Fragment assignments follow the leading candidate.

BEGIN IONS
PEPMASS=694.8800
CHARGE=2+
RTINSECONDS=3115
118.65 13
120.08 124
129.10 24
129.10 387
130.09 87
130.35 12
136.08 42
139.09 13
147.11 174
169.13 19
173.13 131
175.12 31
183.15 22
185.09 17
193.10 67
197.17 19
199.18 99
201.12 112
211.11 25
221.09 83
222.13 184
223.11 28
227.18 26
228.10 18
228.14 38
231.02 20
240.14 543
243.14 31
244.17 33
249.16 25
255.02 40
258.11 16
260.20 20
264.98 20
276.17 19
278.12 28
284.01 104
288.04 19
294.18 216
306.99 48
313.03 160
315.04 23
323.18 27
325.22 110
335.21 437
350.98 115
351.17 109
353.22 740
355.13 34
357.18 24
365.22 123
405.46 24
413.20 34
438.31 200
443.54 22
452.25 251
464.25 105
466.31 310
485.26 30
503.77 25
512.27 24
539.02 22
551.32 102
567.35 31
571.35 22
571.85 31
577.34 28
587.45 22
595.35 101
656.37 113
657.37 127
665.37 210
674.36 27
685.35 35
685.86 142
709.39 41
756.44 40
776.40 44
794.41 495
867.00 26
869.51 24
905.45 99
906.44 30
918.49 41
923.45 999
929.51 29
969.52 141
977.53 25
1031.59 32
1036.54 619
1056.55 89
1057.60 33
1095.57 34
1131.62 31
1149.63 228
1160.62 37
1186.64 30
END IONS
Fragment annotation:
923.45,y8
353.22,b3
1036.54,y9
240.14,b2
794.41,y7
335.21,b3-H2O
129.10,y1-H2O
466.31,b4
452.25,y4
1149.63,y10
294.18,y2
665.37,y6
438.31,a4
222.13,b2-H2O
147.11,y1
120.08,imm F
365.22,y3
325.22,a3
551.32,y5
595.35,b5
905.45,y8-H2O
199.18,internal LL-CO
130.09,y1-NH3
776.40,y7-H2O
1095.57,b10
1131.62,y10-H2O
567.35,a5
243.14,internal LE
906.44,y8-NH3
485.26,internal LLEE
577.34,b5-H2O
223.11,b2-NH3
227.18,internal LL
503.77,b9-H2O²⁺
276.17,y2-H2O
Peptide matches:
* (pyro)-QKLLEENVSAFK [confident]
Precursor mass error: +7.7 ppm
Share of listed intensity explained: 71%
Backbone bonds with an ion: 10 of 11
Stretches of unproven order: Q1-K2

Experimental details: Source species: Homo sapiens. Cleaved with trypsin. The technique used to fragment the peptides was HCD.